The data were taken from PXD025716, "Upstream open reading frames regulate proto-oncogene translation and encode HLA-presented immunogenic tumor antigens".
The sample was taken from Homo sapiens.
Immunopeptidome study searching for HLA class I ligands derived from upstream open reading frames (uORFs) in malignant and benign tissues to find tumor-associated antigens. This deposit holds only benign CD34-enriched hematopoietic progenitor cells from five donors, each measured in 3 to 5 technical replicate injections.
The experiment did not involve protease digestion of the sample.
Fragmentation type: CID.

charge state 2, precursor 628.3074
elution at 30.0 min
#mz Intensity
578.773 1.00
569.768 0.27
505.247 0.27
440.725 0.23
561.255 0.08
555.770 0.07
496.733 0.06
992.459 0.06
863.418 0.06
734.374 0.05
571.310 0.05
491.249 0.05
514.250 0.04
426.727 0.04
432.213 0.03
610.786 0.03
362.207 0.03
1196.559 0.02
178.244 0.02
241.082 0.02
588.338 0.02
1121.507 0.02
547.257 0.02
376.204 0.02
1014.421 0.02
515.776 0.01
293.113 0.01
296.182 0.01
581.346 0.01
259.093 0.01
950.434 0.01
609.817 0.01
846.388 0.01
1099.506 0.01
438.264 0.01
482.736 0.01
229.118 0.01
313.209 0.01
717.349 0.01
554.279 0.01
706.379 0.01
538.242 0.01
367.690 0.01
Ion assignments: 569.768 -> b8++, 505.247 -> b7++, 440.725 -> b6++, 561.255 -> b8-NH3++, 496.733 -> b7-NH3++, 992.459 -> b7-NH3, 863.418 -> b6-NH3, 734.374 -> b5-NH3, 571.310 -> b4-NH3, 432.213 -> b6-NH3++, 241.082 -> int. EE-H2O, 588.338 -> b4, 1121.507 -> b8-NH3, 376.204 -> b5++, 293.113 -> int. YE, 296.182 -> b2-NH3, 259.093 -> int. EE, 1099.506 -> y8, 229.118 -> y2-H2O, 313.209 -> b2, 367.690 -> b5-NH3++
Rank 1: RRFQYEEEV [secure]
Modifications: none; Elemental formula: C55H82N16O18; Mass error: +0.8 ppm; Share of listed intensity explained: 47%; Source protein: Crooked neck-like protein 1 (CRNKL1, Q9BZJ0); Residues: 476-484; Neutral mass: 1254.600 Da; Stretches of unproven order: F3-Q4